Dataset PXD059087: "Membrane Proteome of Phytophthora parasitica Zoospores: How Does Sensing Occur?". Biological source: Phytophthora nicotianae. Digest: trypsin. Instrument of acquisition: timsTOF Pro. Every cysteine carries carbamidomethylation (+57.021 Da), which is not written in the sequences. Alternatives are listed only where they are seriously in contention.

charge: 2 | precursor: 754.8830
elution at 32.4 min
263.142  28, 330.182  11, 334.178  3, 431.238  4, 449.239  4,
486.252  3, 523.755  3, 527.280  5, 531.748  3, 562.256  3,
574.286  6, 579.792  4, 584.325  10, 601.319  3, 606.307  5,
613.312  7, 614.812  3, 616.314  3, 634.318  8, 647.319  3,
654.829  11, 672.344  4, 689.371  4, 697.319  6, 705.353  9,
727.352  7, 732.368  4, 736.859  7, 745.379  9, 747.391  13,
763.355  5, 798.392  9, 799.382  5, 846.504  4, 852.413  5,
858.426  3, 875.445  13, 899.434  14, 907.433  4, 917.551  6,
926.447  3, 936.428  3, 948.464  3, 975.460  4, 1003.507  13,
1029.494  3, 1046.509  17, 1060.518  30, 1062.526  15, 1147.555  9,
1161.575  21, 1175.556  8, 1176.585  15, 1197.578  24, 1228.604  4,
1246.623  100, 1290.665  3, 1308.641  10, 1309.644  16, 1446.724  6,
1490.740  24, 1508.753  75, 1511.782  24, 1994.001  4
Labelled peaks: y2 +PF at 263.142 | y3 +A at 334.178 | y5 +HL at 584.325 | y6 +Y at 747.391 | y7 +Q at 875.445 | y8 +Q at 1003.507 | y9 +G at 1060.518 | y10 +T at 1161.575 | y11 +F at 1308.641 | y11^2+ at 654.829 | y12^2+ +T at 705.353 | b4 at 449.239 | b6 +GQ at 634.318 | b9 +QYH at 1062.526 | b9^2+ at 531.748 | b11 +LA at 1246.623 | b12^2+ +P at 672.344 | y7-NH3 at 858.426 | b3-H2O at 330.182 | b4-H2O at 431.238 | b6-H2O at 616.314 | b8-H2O at 907.433 | b10-NH3^2+ at 579.792 | b11-H2O at 1228.604 | b11-H2O^2+ at 614.812 | p at 1508.753
ID: VTFTGQQYHLAPF
Estimated confidence: confident
Modifications: none; Formula: C72H101N17O19; Explained intensity: 58%; Observed mass: 1507.751 Da